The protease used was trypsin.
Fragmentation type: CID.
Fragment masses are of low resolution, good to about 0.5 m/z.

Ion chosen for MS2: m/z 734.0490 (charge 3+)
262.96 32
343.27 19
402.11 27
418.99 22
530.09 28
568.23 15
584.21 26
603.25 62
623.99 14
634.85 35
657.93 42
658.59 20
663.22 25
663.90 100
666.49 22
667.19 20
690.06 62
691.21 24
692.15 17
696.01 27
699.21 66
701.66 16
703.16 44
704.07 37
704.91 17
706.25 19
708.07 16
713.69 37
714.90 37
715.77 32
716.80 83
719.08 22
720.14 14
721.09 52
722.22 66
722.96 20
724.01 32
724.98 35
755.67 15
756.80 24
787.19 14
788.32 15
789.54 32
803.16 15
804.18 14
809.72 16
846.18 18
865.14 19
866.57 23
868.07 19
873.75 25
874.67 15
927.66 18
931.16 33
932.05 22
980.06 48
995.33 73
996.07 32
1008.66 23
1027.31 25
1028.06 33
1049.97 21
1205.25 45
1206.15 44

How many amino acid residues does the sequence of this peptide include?
A total of 20 residues.

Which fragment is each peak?
y4	402.11
y6 +GA	530.09
y7 +C(cam)	690.06
y8 +I	803.16
y10 +GA	931.16
y12²⁺ +C(cam)L	603.25
y13²⁺ +Q	666.49
y18²⁺	1008.66
b5	623.99
b7 +IM	868.07
b8 +Q	996.07
b10²⁺ +C(cam)L	634.85
b11²⁺ +G	663.90
b12²⁺ +A	699.21
b13²⁺ +I	755.67
b6-H2O	719.08
b19²⁺ or y11-NH3	1027.31
y7 iso1	691.21
y10 iso1	932.05

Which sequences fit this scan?
ALYYIIMQC(cam)LGAIC(cam)GAGVVK
Confidence: confident, 99%
Competing matches: none

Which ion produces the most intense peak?
m/z 663.90 is b11²⁺: the first 11 residues (ALYYIIMQCLG), charge 2+.

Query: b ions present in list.
b5, b7, b8, b10, b11, b12 and b13.

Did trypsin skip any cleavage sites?
No missed cleavages.